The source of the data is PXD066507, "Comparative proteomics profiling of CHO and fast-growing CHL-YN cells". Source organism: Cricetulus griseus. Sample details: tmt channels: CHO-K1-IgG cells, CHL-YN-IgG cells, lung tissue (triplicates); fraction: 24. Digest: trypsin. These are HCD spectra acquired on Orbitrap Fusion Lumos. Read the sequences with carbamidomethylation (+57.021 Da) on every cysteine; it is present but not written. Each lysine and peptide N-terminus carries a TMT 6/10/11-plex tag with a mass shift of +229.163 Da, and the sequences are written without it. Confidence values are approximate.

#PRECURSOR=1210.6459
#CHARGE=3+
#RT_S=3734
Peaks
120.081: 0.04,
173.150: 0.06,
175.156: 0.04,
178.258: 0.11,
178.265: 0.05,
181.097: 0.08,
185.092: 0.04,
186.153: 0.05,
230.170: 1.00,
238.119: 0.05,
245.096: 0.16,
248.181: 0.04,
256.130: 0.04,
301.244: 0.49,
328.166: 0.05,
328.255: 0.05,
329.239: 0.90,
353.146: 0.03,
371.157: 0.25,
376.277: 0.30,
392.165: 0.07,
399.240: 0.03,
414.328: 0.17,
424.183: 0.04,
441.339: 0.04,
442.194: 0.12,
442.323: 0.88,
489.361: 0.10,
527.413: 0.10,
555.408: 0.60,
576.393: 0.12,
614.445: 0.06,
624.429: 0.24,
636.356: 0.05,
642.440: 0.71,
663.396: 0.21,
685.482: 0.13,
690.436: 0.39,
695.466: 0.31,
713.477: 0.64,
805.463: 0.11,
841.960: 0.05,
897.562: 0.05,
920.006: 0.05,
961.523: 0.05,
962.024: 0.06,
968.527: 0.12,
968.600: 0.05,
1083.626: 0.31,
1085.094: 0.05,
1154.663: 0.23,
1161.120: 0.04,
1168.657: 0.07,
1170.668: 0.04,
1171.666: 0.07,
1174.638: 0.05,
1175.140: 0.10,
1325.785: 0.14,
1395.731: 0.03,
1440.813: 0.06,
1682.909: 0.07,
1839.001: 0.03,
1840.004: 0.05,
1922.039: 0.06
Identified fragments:
376.277 → y1 +K
489.361 → y2 +L
576.393 → y3 +S
690.436 → y4 +N
805.463 → y5 +D
968.527 → y6 +Y
1325.785 → y7 +K
663.396 → y7^2
1440.813 → y8 +D
1682.909 → y10 +NQ
841.960 → y10^2
1839.001 → y12 +GV
920.006 → y12^2
329.239 → b1 +V
442.323 → b2 +I
555.408 → b3 +I
642.440 → b4 +S
713.477 → b5 +A
897.562 → b7 +PS
968.600 → b8 +A
1083.626 → b9 +D
1154.663 → b10 +A
1922.039 → y13-64
624.429 → b4-18
695.466 → b5-18
301.244 → a1
414.328 → a2
527.413 → a3
614.445 → a4
685.482 → a5
185.092 → PS internal
238.119 → SAP-18 internal
245.096 → PM[Oxidation] internal
256.130 → SAP internal
371.157 → PSAD internal
392.165 → PM[Oxidation]F internal
442.194 → PSADA internal
636.356 → DKY internal
120.081 → immonium F
230.170 → tag ion
1840.004 → y12 13C
Potential peptides:
- VIISAPSADAPM[Oxidation]FVM[Oxidation]GVNQDKYDNSLK, high, 99%
Theoretical neutral mass: 3628.9089 Da
Precursor mass error: +1.9 ppm
Backbone bonds with an ion: 19 of 26
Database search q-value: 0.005
Measured neutral mass: 3628.916 Da
Residues whose order the peaks leave open: P6-S7, P11-M15, G16-V17, N18-Q19